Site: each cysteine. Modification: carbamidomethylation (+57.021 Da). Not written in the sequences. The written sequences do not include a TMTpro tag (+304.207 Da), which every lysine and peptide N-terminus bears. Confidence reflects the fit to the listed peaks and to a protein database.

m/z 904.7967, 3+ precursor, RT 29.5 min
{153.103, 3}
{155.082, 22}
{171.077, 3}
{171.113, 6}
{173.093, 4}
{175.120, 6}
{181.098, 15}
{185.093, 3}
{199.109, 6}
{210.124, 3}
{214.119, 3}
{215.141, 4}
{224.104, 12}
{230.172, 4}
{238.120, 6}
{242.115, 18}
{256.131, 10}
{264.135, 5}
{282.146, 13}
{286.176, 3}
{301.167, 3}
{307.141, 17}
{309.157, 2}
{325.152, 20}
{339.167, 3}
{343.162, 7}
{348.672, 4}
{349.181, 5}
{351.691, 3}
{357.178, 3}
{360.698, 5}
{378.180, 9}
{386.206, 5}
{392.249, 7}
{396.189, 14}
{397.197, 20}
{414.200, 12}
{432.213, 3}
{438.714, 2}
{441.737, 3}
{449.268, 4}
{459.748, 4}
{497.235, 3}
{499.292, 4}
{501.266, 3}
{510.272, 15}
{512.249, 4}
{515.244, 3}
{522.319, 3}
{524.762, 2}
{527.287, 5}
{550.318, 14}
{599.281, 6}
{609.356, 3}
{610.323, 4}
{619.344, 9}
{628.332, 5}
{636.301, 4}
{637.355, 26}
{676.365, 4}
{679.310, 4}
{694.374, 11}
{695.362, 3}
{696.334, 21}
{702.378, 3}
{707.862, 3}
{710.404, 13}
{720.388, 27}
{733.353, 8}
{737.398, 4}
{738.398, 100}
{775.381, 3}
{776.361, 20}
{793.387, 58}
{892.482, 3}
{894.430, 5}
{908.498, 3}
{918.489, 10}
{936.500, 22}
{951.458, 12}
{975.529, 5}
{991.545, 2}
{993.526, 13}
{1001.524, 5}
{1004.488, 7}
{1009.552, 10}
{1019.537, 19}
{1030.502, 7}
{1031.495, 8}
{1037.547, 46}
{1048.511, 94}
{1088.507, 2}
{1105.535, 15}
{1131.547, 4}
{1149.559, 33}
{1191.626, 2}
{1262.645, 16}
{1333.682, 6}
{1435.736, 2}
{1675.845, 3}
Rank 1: SGTSTPTTPGSTAITPGTPPSYSSR (0.99)
PTMs: only the fixed ones
Formula: C109[13C]7H187N29[15N]2O43
Precursor mass error: +4.0 ppm
Bond coverage: 20 of 24
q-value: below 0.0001
From protein: Microtubule-associated protein 2 (Map2, P20357)
Position in protein: 1592-1616
Precursor neutral mass: 2711.368 Da
Order not shown by the fragments: P6-T7, P9-G10, S11-T12
Peak labels:
internal PG 155.082
internal TP-CO 171.113
internal TA 173.093
y1+ 175.120
internal TP-H2O 181.098
internal PS 185.093
internal TP 199.109
internal IT 215.141
internal PGS-H2O 224.104
internal TPG-H2O 238.120
internal PGS 242.115
internal TPG 256.131
internal PPS-H2O 264.135
internal PPS 282.146
internal TAI 286.176
internal TPGS 343.162
y6++ 348.672
y3+ 349.181
internal TTPG 357.178
b1+ 392.249
y7++ 397.197
internal PGSTA 414.200
y8-H2O++ 438.714
b2+ 449.268
y4+ 512.249
a3+ 522.319
y10++ 524.762
internal PGSTAI 527.287
b3+ 550.318
y5+ 599.281
a4+ 609.356
b4-H2O+ 619.344
b4+ 637.355
y6-NH3+ 679.310
y6+ 696.334
a5+ 710.404
b5-H2O+ 720.388
b5+ 738.398
y7-H2O+ 775.381
y7-NH3+ 776.361
y7+ 793.387
y8+ 894.430
b7-H2O+ 918.489
b7+ 936.500
y9+ 951.458
a8+ 1009.552
b8-H2O+ 1019.537
y10-H2O+ 1030.502
b8+ 1037.547
y10+ 1048.511
y11-H2O+ 1131.547
y11+ 1149.559
b10+ 1191.626
y12+ 1262.645
y13+ 1333.682
y17+ 1675.845

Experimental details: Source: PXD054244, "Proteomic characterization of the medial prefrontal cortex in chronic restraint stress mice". In terms of species, the sample is from Mus musculus. Conditions of this sample: material: medial prefrontal cortex. The protease used was trypsin. MS instrument: Orbitrap Fusion Lumos.